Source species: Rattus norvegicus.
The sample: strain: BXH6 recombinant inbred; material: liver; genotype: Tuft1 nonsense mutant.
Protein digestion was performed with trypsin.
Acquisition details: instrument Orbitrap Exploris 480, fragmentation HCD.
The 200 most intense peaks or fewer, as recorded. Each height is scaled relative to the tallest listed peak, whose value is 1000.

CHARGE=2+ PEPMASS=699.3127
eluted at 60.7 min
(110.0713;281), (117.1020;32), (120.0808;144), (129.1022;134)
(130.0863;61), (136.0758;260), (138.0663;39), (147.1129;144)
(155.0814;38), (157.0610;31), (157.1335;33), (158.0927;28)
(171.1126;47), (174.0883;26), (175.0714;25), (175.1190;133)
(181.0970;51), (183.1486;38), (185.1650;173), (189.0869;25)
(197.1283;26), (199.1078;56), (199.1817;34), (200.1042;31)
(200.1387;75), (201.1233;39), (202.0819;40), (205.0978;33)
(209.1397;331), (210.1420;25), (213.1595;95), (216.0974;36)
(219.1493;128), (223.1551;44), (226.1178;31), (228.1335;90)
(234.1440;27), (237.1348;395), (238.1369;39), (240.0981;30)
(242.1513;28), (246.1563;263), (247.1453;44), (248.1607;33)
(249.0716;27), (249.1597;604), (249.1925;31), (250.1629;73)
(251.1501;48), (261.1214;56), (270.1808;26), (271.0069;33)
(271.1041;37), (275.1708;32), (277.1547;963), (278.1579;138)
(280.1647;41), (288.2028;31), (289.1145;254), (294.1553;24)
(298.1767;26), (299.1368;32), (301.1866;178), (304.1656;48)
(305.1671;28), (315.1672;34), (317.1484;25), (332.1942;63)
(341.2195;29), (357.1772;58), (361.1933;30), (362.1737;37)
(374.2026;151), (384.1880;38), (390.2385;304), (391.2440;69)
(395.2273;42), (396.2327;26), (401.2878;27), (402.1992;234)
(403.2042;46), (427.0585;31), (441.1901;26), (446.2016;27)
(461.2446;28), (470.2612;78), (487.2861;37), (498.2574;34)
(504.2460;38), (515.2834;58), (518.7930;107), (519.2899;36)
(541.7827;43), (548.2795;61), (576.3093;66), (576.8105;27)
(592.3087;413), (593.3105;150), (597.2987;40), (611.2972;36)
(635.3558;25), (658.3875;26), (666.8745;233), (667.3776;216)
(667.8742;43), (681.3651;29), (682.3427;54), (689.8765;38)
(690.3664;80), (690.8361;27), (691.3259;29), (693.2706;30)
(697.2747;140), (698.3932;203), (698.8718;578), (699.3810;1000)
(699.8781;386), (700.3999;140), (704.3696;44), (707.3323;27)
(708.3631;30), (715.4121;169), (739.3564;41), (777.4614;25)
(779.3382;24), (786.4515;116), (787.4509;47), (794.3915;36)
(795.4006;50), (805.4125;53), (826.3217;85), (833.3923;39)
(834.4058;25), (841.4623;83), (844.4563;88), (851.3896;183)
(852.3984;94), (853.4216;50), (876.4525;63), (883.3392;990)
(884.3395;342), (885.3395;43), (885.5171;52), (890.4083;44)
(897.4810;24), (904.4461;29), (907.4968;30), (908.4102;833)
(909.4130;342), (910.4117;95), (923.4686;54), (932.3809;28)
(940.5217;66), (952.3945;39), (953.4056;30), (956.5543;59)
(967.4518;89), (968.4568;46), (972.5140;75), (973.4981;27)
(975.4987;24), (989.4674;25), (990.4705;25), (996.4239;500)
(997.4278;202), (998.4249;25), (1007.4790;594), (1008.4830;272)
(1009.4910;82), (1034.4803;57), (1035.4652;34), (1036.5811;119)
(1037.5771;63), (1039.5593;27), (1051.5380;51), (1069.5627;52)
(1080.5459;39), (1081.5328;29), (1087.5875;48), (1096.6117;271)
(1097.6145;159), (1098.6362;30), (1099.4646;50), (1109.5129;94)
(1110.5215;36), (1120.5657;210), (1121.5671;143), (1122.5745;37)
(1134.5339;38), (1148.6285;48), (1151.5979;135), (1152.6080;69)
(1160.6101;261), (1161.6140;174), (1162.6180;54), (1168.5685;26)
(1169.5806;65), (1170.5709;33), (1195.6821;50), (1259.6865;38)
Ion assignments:
ion	m/z
y8	883.3392
y9	996.4239
y8 13C	884.3395
b3	289.1145
b4	402.1992
y9 13C	997.4278
a4	374.2026
y6	697.2747
y1	175.1190
y10	1109.5129
y7	826.3217
y5	548.2795
b5	515.2834
a3	261.1214
b4 13C	403.2042
y8 13C2	885.3395
b4-H2O	384.1880
b3-H2O	271.1041
a5	487.2861
y10 13C	1110.5215
b5-NH3	498.2574
b2-H2O	157.0610
y4	461.2446
y1-NH3	158.0927
b2	175.0714
y9 13C2	998.4249
Peptide candidates:
1. SSNLLGEC(mmts)SSAQR (firm)
Precursor mass error: +2.4 ppm; Share of listed intensity explained: 17%; From protein: Nuclear pore membrane glycoprotein 210 (Nup210, P11654); Protein positions: 1585-1597; Observed mass: 1396.611 Da